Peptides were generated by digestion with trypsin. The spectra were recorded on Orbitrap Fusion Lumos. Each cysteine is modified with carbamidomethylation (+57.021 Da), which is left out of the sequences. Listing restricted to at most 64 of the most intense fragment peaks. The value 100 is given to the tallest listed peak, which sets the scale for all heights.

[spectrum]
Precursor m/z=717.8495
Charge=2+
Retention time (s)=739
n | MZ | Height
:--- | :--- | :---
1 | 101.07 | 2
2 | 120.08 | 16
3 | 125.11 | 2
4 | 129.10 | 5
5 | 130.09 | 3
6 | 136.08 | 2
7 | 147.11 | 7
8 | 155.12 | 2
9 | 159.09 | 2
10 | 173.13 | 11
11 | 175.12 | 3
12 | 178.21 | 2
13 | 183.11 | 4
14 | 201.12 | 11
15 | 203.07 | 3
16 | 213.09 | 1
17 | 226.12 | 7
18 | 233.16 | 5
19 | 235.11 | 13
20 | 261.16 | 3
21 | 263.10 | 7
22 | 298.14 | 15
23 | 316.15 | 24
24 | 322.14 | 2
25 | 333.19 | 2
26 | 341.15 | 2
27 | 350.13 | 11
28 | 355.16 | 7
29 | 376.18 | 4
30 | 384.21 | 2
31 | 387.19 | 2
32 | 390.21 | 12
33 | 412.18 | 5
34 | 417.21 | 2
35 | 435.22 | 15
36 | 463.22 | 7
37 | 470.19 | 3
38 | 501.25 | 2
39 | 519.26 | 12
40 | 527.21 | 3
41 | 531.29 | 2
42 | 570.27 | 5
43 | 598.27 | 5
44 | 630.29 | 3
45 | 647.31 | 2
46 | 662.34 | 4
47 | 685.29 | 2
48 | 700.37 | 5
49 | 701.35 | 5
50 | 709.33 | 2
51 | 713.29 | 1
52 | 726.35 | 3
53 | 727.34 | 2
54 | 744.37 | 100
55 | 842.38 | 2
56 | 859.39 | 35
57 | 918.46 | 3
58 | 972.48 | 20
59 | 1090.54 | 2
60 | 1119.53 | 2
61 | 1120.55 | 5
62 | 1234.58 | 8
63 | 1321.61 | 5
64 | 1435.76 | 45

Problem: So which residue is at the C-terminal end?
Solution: Lysine (K).

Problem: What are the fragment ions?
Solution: immonium Q = 101.07; immonium F = 120.08; y1-H2O = 129.10; y1-NH3 = 130.09; y1 = 147.11; immonium W = 159.09; a2 = 173.13; b2-H2O = 183.11; b2 = 201.12; internal SD = 203.07; internal DP = 213.09; internal PQ = 226.12; internal FI-CO = 233.16; internal DF-CO = 235.11; internal FI = 261.16; internal DF = 263.10; b3-H2O = 298.14; b3 = 316.15; y2 = 333.19; internal DPQ = 341.15; internal SDF = 350.13; internal PQE = 355.16; internal DFI = 376.18; y3 = 390.21; internal PQEG = 412.18; a4 = 435.22; b4 = 463.22; internal DPQE = 470.19; y4 = 519.26; y5-NH3 = 630.29; y5 = 647.31; precursor-NH3++ = 709.33; y6-H2O = 726.35; y6-NH3 = 727.34; y6 = 744.37; y7 = 859.39; y8 = 972.48; y9 = 1119.53; y10 = 1234.58; y11 = 1321.61

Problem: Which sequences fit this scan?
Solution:
* LSDFIDPQEGWK (0.99)

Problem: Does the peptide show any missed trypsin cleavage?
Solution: No site was missed.

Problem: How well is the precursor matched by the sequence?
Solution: The computed m/z is 717.8486; the error is therefore +1.2 ppm.

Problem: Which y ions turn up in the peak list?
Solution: y1, y2, y3, y4, y5, y6, y7, y8, y9, y10 and y11.

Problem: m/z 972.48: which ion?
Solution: The ion y8 accounts for m/z 972.48: the last 8 residues (IDPQEGWK), charge 1+.